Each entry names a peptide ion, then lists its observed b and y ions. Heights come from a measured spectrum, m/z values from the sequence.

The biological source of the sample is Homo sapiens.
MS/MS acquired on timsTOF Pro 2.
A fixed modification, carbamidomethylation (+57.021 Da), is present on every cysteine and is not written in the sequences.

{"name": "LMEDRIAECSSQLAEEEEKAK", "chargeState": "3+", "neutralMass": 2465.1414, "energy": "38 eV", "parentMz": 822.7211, "Mz": [218.150,346.245,374.174,415.215,467.230,475.287,479.737,523.772,559.752,603.268,604.330,631.317,646.784,674.833,710.813,733.373,758.387,767.355,819.370,829.424,862.415,911.430,933.452,958.466,1046.536,1046.994,1111.516,1118.497,1174.595,1177.036,1205.529,1261.627,1292.561,1348.659,1420.620,1533.704], "abundance": [72,92,55,31,83,69,28,85,64,100,33,67,63,63,27,52,15,57,37,51,99,15,88,16,44,31,80,57,13,60,68,17,15,17,45,13], "annotation": ["y2","y3","b3","b7++","y8++","y4","b8++","y9++","b9++","b10++","y5","y11++","b11++","y12++","b12++","y6","b6","b13++","y14++","b7","y7","y16++","y8","b8","y9","y18++","y19++","b9","y10","y20++","b10","y11","b11","y12","b12","b13"]}

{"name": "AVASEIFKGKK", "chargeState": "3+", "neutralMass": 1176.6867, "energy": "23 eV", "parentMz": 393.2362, "Mz": [275.208,332.229,360.742,425.263,460.324,468.779,504.298,607.393,720.477,849.519,936.551], "abundance": [12,59,39,45,97,64,100,81,80,26,12], "annotation": ["y2","y3","y6++","y7++","y4","y8++","y9++","y5","y6","y7","y8"]}

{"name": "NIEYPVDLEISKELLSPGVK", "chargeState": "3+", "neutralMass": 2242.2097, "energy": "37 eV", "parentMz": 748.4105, "Mz": [228.134,357.177,400.255,487.287,529.316,650.380,716.361,813.969,842.498,862.496,944.027,970.593,999.525,1008.549,1057.625,1065.091,1170.709,1299.752,1527.863], "abundance": [59,38,96,23,54,39,53,50,44,100,12,41,40,56,26,51,12,28,11], "annotation": ["b2","b3","y4","y5","y10++","y12++","b6","y15++","y8","y16++","y17++","y9","b18++","y18++","y10","y19++","y11","y12","y14"]}

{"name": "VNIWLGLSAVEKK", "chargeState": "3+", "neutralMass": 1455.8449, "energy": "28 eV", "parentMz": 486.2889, "Mz": [327.203,404.250,416.250,503.319,831.493,944.578], "abundance": [35,59,42,100,45,58], "annotation": ["b3","y3","y8++","y4","y8","y9"]}

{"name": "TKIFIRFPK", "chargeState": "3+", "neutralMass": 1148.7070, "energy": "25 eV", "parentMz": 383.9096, "Mz": [391.234,404.247,547.335,660.419,807.488,920.572], "abundance": [18,82,17,9,100,19], "annotation": ["y3","y6++","y4","y5","y6","y7"]}

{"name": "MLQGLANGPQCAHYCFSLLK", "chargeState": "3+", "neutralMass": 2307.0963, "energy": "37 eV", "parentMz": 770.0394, "Mz": [373.190,430.212,460.313,607.381,762.360,767.412,847.893,883.411,930.475,939.953,968.464,1024.961,1067.534], "abundance": [38,15,49,100,15,65,69,97,31,15,38,58,17], "annotation": ["b3","b4","y4","y5","y12++","y6","y14++","y15++","y7","y16++","y17++","b18++","y8"]}

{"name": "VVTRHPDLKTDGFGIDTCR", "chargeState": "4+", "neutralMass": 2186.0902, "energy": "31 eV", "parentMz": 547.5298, "Mz": [335.150,403.219,436.197,456.293,523.809,551.224,571.251,574.333,593.352,631.846,660.357,664.308,721.330,733.891,762.402,805.432,918.516,925.420,1040.447,1141.494], "abundance": [29,32,19,19,13,100,13,14,30,25,20,38,28,34,13,29,6,12,10,6], "annotation": ["y2","b7++","y3","b4","b9++","y4","y10++","b10++","b5","b11++","b12++","y5","y6","b13++","b14++","b7","b8","y8","y9","y10"]}

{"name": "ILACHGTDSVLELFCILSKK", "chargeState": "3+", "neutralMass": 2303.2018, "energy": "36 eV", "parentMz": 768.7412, "Mz": [227.175,362.240,434.703,448.257,475.324,478.219,504.799,527.753,569.320,584.295,588.408,595.302,625.862,648.816,705.358,718.913,748.439,753.371,895.507,923.990,955.430,1004.006,1008.591,1039.524,1054.499,1137.634,1167.583,1250.718,1296.625,1349.786], "abundance": [35,62,78,26,14,42,67,26,48,53,23,41,39,100,64,43,71,50,60,81,10,10,33,21,30,43,27,33,10,39], "annotation": ["b2","y3","b8++","y7++","y4","b9++","y8++","b10++","y9++","b11++","y5","b5","y10++","b12++","b13++","y12++","y6","b7","y7","y16++","b9","y17++","y8","y18++","b10","y9","b11","y10","b12","y11"]}